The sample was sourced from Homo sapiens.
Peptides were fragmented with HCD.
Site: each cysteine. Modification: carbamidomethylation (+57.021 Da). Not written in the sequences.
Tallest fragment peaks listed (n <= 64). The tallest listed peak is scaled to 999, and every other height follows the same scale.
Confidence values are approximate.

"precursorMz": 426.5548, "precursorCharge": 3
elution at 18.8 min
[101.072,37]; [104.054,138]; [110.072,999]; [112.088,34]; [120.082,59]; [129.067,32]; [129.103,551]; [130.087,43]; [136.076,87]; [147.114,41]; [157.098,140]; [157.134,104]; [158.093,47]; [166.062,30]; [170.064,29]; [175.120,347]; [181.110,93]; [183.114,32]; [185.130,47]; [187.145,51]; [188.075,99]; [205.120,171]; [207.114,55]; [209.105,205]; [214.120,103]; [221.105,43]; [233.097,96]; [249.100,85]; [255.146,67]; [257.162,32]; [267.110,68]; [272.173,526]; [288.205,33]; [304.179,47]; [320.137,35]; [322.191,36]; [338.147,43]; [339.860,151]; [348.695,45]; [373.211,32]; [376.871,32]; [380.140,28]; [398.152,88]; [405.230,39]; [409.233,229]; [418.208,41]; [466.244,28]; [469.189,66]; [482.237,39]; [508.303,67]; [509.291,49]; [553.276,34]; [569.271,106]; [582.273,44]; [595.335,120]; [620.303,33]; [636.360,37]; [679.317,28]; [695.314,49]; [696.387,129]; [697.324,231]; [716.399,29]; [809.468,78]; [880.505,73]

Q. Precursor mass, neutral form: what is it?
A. 1276.643 Da, the result of (m/z minus 1.00728) times 3.

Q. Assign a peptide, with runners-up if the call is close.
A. MEHALTSVHPR
ID confidence: near certain
Could also be: -

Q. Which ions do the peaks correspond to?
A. 110.072: Imm-H, 272.173: y2, 175.120: y1, 409.233: y3, 209.105: int. HA, 205.120: y3(2+), 339.860: y9(3+), 104.054: Imm-M, 696.387: y6, 595.335: y5, 157.134: int. AL-CO, 233.097: a2, 181.110: int. HA-CO, 398.152: b3, 249.100: int. EH-H2O, 809.468: y7, 880.505: y8, 267.110: int. EH, 255.146: y2-NH3, 508.303: y4, 469.189: b4, 509.291: y9(2+), 158.093: y1-NH3, 185.130: int. AL, 348.695: y6(2+), 582.273: b5, 338.147: int. EHA, 322.191: int. HAL, 320.137: int. EHA-H2O, 112.088: Imm-R-NH3, 373.211: int. ALTS, 380.140: b3-H2O